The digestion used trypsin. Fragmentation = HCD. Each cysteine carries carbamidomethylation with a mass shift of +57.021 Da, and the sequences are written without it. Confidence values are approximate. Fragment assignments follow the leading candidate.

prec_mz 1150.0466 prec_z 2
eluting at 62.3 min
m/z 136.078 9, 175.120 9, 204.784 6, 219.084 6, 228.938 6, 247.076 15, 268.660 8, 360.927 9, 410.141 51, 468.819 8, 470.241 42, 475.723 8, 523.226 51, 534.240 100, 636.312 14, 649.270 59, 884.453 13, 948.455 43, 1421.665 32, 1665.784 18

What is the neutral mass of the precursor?
The neutral mass is 2298.079 Da, from (m/z − 1.00728) × 2.

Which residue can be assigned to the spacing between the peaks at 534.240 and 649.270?
The gap equals 115.030 and corresponds to aspartate (D), which has a residue mass of 115.027.

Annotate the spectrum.
y1 +R (175.12); y4 +PM[Oxidation]D (534.24); y5 +D (649.27); y8 +SLV (948.46); y12 (1421.67); b2 +DM (247.08); b3 +Y (410.14); b4 +L (523.23); b5 +I (636.31); y4-64 (470.24); y8-64 (884.45); a2 (219.08); imm(Y) (136.08)

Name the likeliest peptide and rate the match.
DMYLILENDMLSLVDPM[Oxidation]DR, probability 99%